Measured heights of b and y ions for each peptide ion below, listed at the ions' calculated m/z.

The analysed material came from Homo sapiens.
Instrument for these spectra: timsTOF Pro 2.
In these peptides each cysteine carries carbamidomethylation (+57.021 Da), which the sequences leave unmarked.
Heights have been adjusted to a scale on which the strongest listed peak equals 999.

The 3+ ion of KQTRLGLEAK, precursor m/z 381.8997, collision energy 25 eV
926.542 / 683 "b8"
887.531 / 438 "y8"
797.499 / 470 "b7"
786.483 / 696 "y7"
684.415 / 677 "b6"
630.382 / 496 "y6"
517.298 / 947 "y5"
514.310 / 516 "b4"
508.298 / 760 "y9++"
499.293 / 567 "b9++"
463.775 / 419 "b8++"
444.269 / 896 "y8++"
399.253 / 999 "b7++"
347.193 / 586 "y3"
342.711 / 625 "b6++"
218.150 / 503 "y2"

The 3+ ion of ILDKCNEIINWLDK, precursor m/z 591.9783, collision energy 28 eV
1144.600 / 180 "y9"
1099.582 / 244 "b9"
1030.557 / 386 "y8"
986.498 / 39 "b8"
901.514 / 304 "y7"
873.413 / 999 "b7"
830.922 / 536 "y13++"
788.430 / 935 "y6"
774.380 / 527 "y12++"
756.898 / 523 "b12++"
744.371 / 232 "b6"
716.866 / 424 "y11++"
675.346 / 343 "y5"
561.303 / 459 "y4"
493.752 / 600 "b8++"
470.297 / 159 "b4"
451.261 / 369 "y7++"
437.210 / 540 "b7++"
394.719 / 394 "y6++"
375.224 / 399 "y3"
372.689 / 390 "b6++"
342.202 / 266 "b3"
262.140 / 626 "y2"
227.175 / 497 "b2"

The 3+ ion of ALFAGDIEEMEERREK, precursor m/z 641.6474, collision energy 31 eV
1235.568 / 127 "y9"
869.907 / 999 "y14++"
817.409 / 288 "b8"
796.373 / 841 "y13++"
760.854 / 963 "y12++"
732.343 / 386 "y11++"
674.830 / 251 "y10++"
618.288 / 333 "y9++"
588.358 / 125 "y4"
575.282 / 65 "b6"
553.767 / 314 "y8++"
432.257 / 208 "y3"
403.234 / 232 "b4"
332.197 / 244 "b3"

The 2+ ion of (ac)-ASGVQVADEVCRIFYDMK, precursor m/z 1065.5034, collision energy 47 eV
1645.771 / 313 "y13"
1574.763 / 274 "b14"
1546.703 / 113 "y12"
1475.666 / 304 "y11"
1427.695 / 132 "b13"
1360.639 / 255 "y10"
1314.611 / 245 "b12"
1231.596 / 44 "y9"
1132.528 / 568 "y8"
998.479 / 127 "b10"
972.497 / 455 "y7"
899.411 / 558 "b9"
816.396 / 475 "y6"
770.368 / 583 "b8"
703.312 / 842 "y5"
655.341 / 539 "b7"
584.304 / 450 "b6"
556.244 / 598 "y4"
485.235 / 480 "b5"
393.180 / 857 "y3"
357.177 / 725 "b4"
278.153 / 999 "y2"
258.108 / 304 "b3"

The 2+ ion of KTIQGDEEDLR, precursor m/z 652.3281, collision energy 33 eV
1175.554 / 430 "y10"
1074.506 / 520 "y9"
1016.453 / 512 "b9"
961.422 / 260 "y8"
833.364 / 552 "y7"
776.342 / 658 "y6"
661.315 / 634 "y5"
643.341 / 73 "b6"
532.273 / 999 "y4"
528.314 / 634 "b5"
288.203 / 682 "y2"

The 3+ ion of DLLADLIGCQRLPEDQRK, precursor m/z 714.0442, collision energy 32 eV
971.487 / 333 "b9"
956.507 / 535 "y16++"
899.965 / 692 "y15++"
885.479 / 206 "y7"
864.447 / 504 "y14++"
855.430 / 320 "b15++"
811.456 / 158 "b8"
806.933 / 561 "y13++"
772.395 / 215 "y6"
754.435 / 495 "b7"
750.391 / 776 "y12++"
693.849 / 999 "y11++"
665.338 / 447 "y10++"
641.350 / 456 "b6"
628.327 / 329 "b11++"
546.299 / 570 "y4"
528.266 / 587 "b5"
431.272 / 364 "y3"
413.239 / 372 "b4"
342.202 / 464 "b3"
229.118 / 552 "b2"

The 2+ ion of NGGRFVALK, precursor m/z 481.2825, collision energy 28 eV
847.515 / 206 "y8"
815.452 / 966 "b8"
790.493 / 706 "y7"
702.368 / 992 "b7"
631.331 / 713 "b6"
532.263 / 526 "b5"
430.302 / 619 "y4"
385.194 / 406 "b4"
331.234 / 999 "y3"
260.197 / 859 "y2"

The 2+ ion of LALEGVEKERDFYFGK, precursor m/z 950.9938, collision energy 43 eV
1603.775 / 772 "y13"
1240.653 / 783 "b11"
1061.505 / 988 "y8"
932.462 / 102 "y7"
583.345 / 840 "b6"
514.266 / 738 "y4"
427.255 / 999 "b4"

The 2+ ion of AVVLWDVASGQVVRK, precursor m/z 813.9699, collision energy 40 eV
1357.759 / 73 "y12"
1244.675 / 658 "y11"
1058.595 / 195 "y10"
943.568 / 366 "y9"
844.500 / 755 "y8"
783.440 / 398 "b7"
773.463 / 999 "y7"
686.431 / 503 "y6"
684.372 / 828 "b6"
569.345 / 690 "b5"
501.351 / 942 "y4"
402.282 / 585 "y3"
270.181 / 544 "b3"